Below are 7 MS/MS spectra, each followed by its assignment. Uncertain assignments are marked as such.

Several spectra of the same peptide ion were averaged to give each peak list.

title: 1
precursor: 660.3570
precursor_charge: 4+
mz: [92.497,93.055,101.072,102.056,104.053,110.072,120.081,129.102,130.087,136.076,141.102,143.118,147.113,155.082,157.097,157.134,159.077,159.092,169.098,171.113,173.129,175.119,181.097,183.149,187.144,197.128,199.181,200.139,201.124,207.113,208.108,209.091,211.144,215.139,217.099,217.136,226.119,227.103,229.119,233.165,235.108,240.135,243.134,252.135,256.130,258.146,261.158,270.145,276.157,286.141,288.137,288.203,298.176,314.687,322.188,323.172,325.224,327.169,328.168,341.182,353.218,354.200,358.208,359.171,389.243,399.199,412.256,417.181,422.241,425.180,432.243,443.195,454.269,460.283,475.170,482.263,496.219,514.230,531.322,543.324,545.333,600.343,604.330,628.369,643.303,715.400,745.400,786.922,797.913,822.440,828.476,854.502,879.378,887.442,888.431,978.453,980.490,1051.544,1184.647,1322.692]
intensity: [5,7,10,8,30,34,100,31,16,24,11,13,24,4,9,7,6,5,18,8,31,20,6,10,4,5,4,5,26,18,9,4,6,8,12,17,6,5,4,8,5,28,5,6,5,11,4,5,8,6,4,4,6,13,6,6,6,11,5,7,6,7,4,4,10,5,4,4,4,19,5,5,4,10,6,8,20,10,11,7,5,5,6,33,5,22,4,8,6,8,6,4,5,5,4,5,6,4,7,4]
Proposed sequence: QPFSAFINILAHPATAMISPAALEK
Estimated probability: 90%
Modified residues: none
Elemental formula: C122H192N30O33S
Monoisotopic mass: 2637.3989 Da
Intensity explained: 52%
Source protein: Glutathione-binding protein GsiB (gsiB, P75797)
Location: 149-173
Organism: Escherichia coli
Ion assignments:
mz,ion
120.081,F immonium
110.072,H immonium
628.369,y(6)
129.102,y(1)-H2O
104.053,M immonium
240.135,int(PAA)
147.113,y(1)
715.400,y(7)
130.087,y(1)-NH3
314.687,y(6)^2+
327.169,int(SPAA)
531.322,y(5)
258.146,y(2)-H2O
460.283,y(4)
101.072,a(1)
389.243,y(3)
514.230,b(5)-NH3
208.108,b(2)-H2O
102.056,E immonium
276.157,y(2)
482.263,int(PAALE)
1184.647,b(11)-H2O
341.182,int(PATA)
353.218,int(PAAL)
252.135,int(PAT-H2O)
322.188,int(LAH)
828.476,y(8)
226.119,b(2)
298.176,int(ISP)
443.195,b(4)-NH3
256.130,int(SPA)
887.442,b(8)-H2O
270.145,int(PAT)
328.168,int(SPAA) isotope
209.091,b(2)-NH3
745.400,b(14)-H2O^2+
888.431,b(8)-NH3
412.256,int(NILA)
358.208,y(7)^2+
1322.692,b(12)-NH3

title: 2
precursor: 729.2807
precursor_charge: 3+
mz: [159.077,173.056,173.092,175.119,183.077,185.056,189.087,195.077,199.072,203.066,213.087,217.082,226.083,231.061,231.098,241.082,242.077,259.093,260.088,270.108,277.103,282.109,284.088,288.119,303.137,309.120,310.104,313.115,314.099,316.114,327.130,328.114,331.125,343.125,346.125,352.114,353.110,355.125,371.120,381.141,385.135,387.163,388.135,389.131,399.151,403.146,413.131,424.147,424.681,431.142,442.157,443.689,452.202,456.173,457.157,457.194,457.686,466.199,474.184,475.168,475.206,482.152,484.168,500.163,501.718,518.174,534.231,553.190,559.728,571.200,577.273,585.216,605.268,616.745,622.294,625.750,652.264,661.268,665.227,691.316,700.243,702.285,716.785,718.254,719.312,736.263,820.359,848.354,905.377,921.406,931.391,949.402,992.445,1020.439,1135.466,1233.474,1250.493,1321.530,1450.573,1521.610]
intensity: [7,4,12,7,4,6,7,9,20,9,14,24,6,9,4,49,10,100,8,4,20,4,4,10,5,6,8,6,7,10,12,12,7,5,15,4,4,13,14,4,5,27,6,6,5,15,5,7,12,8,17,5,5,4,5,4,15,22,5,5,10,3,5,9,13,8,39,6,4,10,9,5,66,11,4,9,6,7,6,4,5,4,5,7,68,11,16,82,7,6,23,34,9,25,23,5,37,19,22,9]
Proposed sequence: RDDFANETADDAEAGDSEEE
Estimated probability: 99%
Modified residues: none
Elemental formula: C85H124N24O44
Monoisotopic mass: 2184.8203 Da
Intensity explained: 76%
Source protein: Small ribosomal subunit protein bS6 (rpsF, P02358)
Location: 113-132
Organism: Escherichia coli
Ion assignments:
mz,ion
259.093,y(2)-H2O
848.354,b(7)
719.312,b(6)
605.268,b(5)
534.231,b(4)
1250.493,b(11)
949.402,b(8)
387.163,b(3)
1020.439,b(9)
217.082,int(SE)
931.391,b(8)-H2O
1135.466,b(10)
1450.573,b(13)
466.199,b(8)-H2O^2+
277.103,y(2)
199.072,int(SE-H2O)
1321.530,b(12)
820.359,a(7)
403.146,int(TADD)
346.125,int(SEE)
213.087,int(ET-H2O)
501.718,b(9)-H2O^2+
424.681,b(7)^2+
328.114,int(SEE-H2O)
173.092,int(TA)
736.263,y(7)
616.745,b(11)-H2O^2+
242.077,int(GDS-H2O)
475.206,b(8)^2+
316.114,int(DAE)
288.119,int(TAD)
1521.610,b(14)
577.273,a(5)
625.750,b(11)^2+
203.066,int(DS)
992.445,a(9)
231.061,int(DD)
260.088,int(GDS)
431.142,int(DDAE)
331.125,int(AGDS)
718.254,y(7)-H2O
189.087,int(SE-CO)
661.268,b(12)^2+
921.406,a(8)
652.264,b(12)-H2O^2+
185.056,int(DS-H2O)
388.135,y(3)-H2O
665.227,y(6)
389.131,int(GDSE)
1233.474,b(11)-NH3
716.785,b(13)-H2O^2+
303.137,b(5)^2+
475.168,y(4)-H2O
702.285,b(6)-NH3
691.316,a(6)
270.108,int(TAD-H2O)
231.098,int(ET)
173.056,int(GD)
559.728,b(10)-NH3^2+

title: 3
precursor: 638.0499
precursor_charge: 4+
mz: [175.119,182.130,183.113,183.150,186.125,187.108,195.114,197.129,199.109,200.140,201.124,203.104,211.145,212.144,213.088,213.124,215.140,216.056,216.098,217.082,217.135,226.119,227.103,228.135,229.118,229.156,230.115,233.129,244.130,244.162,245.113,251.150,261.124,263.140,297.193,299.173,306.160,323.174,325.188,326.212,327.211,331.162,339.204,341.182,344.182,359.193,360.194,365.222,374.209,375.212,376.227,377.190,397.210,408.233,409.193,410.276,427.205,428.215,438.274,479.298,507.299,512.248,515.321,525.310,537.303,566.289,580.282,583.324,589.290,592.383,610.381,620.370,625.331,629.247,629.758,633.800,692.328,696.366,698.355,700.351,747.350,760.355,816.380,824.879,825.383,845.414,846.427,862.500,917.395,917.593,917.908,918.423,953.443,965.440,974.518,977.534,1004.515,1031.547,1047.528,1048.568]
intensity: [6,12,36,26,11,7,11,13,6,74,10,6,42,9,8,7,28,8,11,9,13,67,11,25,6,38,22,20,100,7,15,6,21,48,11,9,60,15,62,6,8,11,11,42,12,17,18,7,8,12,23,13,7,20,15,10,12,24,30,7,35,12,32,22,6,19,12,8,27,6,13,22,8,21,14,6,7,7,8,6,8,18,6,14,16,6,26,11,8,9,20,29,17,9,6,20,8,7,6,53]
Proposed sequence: QVSTNLAWEHN(deam)RFPWNFDMR
Estimated probability: 55%
Other possibilities: QVSTN(deam)LAWEHNRFPWNFDMR [25%]; QVSTNLAWEHNRFPWN(deam)FDMR [5%]
The site of the modification is ambiguous.
Source protein: Agmatinase (speB, P60651)
Location: 61-80
Organism: Escherichia coli
Ion assignments (top candidate):
mz,ion
200.140,a(2)
306.160,y(2)
918.423,y(13)^2+
228.135,b(2)
825.383,y(12)^2+
512.248,b(5)-H2O
965.440,y(7)
625.331,b(6)-H2O
696.366,b(7)-H2O
692.328,y(10)^2+
633.800,precursor-NH3^4+
816.380,y(12)-H2O^2+
175.119,y(1)

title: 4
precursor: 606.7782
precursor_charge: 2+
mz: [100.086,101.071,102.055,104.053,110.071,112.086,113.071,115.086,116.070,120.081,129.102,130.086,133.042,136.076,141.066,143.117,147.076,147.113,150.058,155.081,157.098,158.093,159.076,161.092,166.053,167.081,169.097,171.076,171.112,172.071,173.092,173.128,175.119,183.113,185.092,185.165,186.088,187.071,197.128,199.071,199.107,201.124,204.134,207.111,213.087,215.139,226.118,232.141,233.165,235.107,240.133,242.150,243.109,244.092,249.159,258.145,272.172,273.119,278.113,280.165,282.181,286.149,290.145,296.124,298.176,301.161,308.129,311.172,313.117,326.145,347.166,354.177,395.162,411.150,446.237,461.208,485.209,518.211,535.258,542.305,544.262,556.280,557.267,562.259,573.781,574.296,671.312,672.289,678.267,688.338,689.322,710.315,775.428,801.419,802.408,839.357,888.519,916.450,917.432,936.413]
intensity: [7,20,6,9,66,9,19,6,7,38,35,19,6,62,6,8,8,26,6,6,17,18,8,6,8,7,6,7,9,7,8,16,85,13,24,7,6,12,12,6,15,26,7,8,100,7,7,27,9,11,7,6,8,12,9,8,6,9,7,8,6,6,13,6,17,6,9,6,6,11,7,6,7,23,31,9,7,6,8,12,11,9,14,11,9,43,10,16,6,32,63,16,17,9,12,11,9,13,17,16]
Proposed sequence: Q(pyro)SPDIN(deam)QGVDR
Estimated probability: 99%
Modified residues: cyclisation to pyroglutamate on Q1 and deamidation on N6
Elemental formula: C49H77N15O21
Monoisotopic mass: 1211.5418 Da
Intensity explained: 28%
Source protein: S-adenosylmethionine synthase (metK, P0A817)
Location: 99-109
Organism: Escherichia coli
Ion assignments:
mz,ion
175.119,y(1)
689.322,y(6)
574.296,y(5)
446.237,y(4)
411.150,b(4)
101.071,Q immonium
158.093,y(1)-NH3
917.432,y(8)
672.289,y(6)-NH3
557.267,y(5)-NH3
290.145,y(2)
802.408,y(7)
671.312,y(6)-H2O
112.086,R-NH3 immonium
273.119,y(2)-NH3
556.280,y(5)-H2O
171.076,a(2)
278.113,b(3)-H2O
199.071,b(2)
296.124,b(3)

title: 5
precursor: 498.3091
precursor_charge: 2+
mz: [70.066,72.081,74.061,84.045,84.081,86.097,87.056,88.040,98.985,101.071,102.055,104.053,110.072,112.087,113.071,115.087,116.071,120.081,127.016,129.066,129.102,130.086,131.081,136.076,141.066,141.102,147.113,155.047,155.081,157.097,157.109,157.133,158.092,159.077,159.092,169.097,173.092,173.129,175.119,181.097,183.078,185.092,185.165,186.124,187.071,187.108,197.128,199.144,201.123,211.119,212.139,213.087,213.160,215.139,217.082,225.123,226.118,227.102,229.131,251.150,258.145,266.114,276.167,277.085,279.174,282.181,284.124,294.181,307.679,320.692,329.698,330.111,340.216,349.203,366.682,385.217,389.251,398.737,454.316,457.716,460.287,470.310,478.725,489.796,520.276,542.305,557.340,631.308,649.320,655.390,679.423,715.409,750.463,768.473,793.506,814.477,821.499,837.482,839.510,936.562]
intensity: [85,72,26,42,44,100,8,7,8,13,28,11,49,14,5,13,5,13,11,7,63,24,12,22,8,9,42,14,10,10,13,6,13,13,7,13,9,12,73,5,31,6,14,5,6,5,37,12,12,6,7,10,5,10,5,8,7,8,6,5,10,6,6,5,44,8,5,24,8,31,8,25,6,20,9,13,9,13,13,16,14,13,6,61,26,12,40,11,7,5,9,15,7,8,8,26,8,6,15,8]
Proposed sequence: RAILPQAAR
Estimated probability: 99%
Modified residues: none
Elemental formula: C43H78N16O11
Monoisotopic mass: 994.6036 Da
Intensity explained: 30%
Source protein: L-cystine transport system permease protein TcyL (tcyL, P0AFT2)
Location: 135-143
Organism: Escherichia coli
Ion assignments:
mz,ion
86.097,L/I immonium
70.066,P immonium
175.119,y(1)
489.796,precursor-NH3^2+
84.045,Q-NH3 immonium
839.510,y(8)
112.087,R-NH3 immonium
454.316,b(4)
158.092,y(1)-NH3
101.071,Q immonium
157.109,y(1)-H2O
542.305,y(5)
679.423,b(6)
821.499,b(8)
793.506,a(8)
768.473,y(7)
750.463,b(7)
340.216,b(6)^2+
229.131,y(2)-NH3
211.119,b(2)-NH3
655.390,y(6)

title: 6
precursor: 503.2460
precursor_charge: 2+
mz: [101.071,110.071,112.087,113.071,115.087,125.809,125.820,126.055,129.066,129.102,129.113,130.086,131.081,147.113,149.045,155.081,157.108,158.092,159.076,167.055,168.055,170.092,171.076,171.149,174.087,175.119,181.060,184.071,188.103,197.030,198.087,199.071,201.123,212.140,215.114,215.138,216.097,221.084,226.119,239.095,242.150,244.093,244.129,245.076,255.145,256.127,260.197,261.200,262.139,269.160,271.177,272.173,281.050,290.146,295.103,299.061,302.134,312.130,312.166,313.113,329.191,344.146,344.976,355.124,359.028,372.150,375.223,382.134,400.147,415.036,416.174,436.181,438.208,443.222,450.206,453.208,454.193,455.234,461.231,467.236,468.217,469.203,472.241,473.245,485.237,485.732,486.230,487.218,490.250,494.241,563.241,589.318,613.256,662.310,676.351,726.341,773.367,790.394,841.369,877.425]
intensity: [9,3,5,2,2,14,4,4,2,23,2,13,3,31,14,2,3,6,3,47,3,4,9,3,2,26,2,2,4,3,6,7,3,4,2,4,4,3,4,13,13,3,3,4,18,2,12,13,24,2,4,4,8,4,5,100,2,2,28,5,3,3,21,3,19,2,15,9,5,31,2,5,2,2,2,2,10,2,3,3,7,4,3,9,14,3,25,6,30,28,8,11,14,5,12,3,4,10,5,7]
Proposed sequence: QSNSVDLDK
Estimated probability: 99%
Modified residues: none
Elemental formula: C40H68N12O18
Monoisotopic mass: 1004.4775 Da
Intensity explained: 31%
Source protein: Protein FixB (fixB, P31574)
Location: 186-194
Organism: Escherichia coli
Ion assignments:
mz,ion
147.113,y(1)
490.250,y(4)
494.241,precursor-H2O^2+
262.139,y(2)
129.102,y(1)-H2O
375.223,y(3)
613.256,b(6)-H2O
130.086,y(1)-NH3
676.351,y(6)
589.318,y(5)
790.394,y(7)
101.071,a(1)
877.425,y(8)
199.071,b(2)-NH3
198.087,b(2)-H2O
841.369,b(8)-H2O
400.147,b(4)-NH3
313.113,b(3)-NH3
773.367,y(7)-NH3
216.097,b(2)
188.103,a(2)
244.129,y(2)-H2O
726.341,b(7)-H2O
344.146,int(DLD)
472.241,y(4)-H2O
302.134,int(SVD)
416.174,int(NSVD)
312.130,b(3)-H2O

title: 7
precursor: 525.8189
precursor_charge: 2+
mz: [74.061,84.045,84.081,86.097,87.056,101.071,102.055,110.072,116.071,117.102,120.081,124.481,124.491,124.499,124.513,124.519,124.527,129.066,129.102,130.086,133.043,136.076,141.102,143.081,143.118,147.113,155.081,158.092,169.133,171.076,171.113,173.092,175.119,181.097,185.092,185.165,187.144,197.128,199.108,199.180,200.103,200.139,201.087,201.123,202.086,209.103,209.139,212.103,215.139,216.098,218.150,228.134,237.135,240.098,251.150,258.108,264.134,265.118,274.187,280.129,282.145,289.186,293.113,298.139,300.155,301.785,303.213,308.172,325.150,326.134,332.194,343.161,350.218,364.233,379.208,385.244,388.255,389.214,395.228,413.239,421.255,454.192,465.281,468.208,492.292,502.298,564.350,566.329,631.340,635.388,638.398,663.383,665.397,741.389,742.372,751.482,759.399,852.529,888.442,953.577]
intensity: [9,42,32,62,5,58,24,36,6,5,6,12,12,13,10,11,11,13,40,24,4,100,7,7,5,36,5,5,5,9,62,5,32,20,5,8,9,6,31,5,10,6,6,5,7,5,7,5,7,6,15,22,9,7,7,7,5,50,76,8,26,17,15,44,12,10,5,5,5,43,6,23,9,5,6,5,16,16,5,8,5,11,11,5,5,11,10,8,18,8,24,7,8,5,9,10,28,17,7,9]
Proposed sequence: PTTILHVAAK
Estimated probability: 99%
Modified residues: none
Elemental formula: C48H83N13O13
Monoisotopic mass: 1049.6233 Da
Intensity explained: 38%
Source protein: Inorganic triphosphatase (ygiF, P30871)
Location: 209-218
Organism: Escherichia coli
Ion assignments:
mz,ion
86.097,L/I immonium
171.113,a(2)
129.102,y(1)-H2O
147.113,y(1)
110.072,H immonium
84.081,K-NH3 immonium
199.108,b(2)
282.145,b(3)-H2O
130.086,y(1)-NH3
638.398,y(6)
181.097,b(2)-H2O
852.529,y(8)
289.186,y(3)
388.255,y(4)
218.150,y(2)
300.155,b(3)
465.281,int(TILH)
751.482,y(7)
74.061,T immonium
350.218,int(LHV)
953.577,y(9)
413.239,b(4)
635.388,a(6)
663.383,b(6)
332.194,b(6)^2+
379.208,int(HVAA)
200.139,y(2)-H2O
385.244,a(4)
421.255,int(LHVA)
395.228,b(4)-H2O
308.172,int(HVA)
201.123,y(2)-NH3
364.233,int(ILH)

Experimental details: The material is from Escherichia coli. These are HCD spectra.